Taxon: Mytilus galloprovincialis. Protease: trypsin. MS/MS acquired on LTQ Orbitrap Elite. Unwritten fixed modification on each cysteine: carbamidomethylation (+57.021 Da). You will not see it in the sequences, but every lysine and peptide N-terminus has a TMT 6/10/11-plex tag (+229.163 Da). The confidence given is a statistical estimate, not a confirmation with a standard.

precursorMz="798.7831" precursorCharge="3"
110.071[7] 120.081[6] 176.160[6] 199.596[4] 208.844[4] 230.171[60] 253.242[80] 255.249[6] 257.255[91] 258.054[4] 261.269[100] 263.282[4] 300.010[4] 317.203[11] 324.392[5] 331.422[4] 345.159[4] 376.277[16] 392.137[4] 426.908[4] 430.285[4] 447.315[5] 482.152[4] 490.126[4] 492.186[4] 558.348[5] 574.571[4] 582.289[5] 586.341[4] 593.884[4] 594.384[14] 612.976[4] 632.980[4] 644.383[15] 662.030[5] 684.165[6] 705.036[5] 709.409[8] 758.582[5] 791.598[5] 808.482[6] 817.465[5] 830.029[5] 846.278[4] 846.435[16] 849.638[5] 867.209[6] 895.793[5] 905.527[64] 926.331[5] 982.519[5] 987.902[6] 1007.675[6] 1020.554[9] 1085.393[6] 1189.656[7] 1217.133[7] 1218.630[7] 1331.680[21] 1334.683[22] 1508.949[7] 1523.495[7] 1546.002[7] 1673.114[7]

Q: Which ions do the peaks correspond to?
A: 120.081 = immonium F; 230.171 = intact tag; 317.203 = b1; 376.277 = y1; 430.285 = b2; 447.315 = y2; 594.384 = y3; 644.383 = b4; 709.409 = y4; 808.482 = y5; 905.527 = y6; 1020.554 = y7

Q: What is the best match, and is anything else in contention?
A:
  SLVDCGGKVDPVDFAK	0.99

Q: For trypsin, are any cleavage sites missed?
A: 1 in total, after K8.

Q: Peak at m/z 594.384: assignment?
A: The m/z 594.384 peak is y3, meaning the last 3 residues (FAK), charge 1+.